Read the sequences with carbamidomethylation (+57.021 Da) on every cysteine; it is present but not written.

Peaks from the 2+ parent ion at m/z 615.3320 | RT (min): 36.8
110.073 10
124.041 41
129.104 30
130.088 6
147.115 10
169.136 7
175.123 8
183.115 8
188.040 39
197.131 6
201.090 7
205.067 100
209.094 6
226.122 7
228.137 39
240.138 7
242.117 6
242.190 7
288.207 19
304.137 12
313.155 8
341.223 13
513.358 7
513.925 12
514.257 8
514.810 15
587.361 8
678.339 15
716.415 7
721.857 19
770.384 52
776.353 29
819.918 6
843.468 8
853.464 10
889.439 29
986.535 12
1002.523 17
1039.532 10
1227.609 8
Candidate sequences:
#1 GAVLLNEEEQK (high)
Calculated mass: 1228.6299 Da
Backbone bonds with an ion: 4 of 10
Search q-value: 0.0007
From protein: Replication-associated protein (BN424_pb0010, A0A1Z5AZE7)
Organism: Carnobacterium maltaromaticum
Order not fixed by the main ion series: G1-V3, N6-Q10
Fragment annotation:
- y1-H2O, 129.104
- y1-NH3, 130.088
- y1, 147.115
- b3, 228.137
- b4, 341.223
- y6, 776.353
- y7, 889.439
- y8, 1002.523
Further peaks fit a co-eluting peptide: GM[+15.9949]VPSGASTGEHEAVELR, charge 3, m/z 614.97; its peaks: y1 175.123, b2 205.067, y2 288.207, b3 304.137, y5 587.361, y7 853.464, y9 1039.532, y11 1227.609

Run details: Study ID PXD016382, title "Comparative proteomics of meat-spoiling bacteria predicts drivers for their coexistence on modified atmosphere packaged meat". Sample conditions: material: bacterial cells; medium: meat simulation medium; time: exponential growth phase. Protease used: trypsin. Spectra were recorded on Q Exactive HF-X using HCD fragmentation.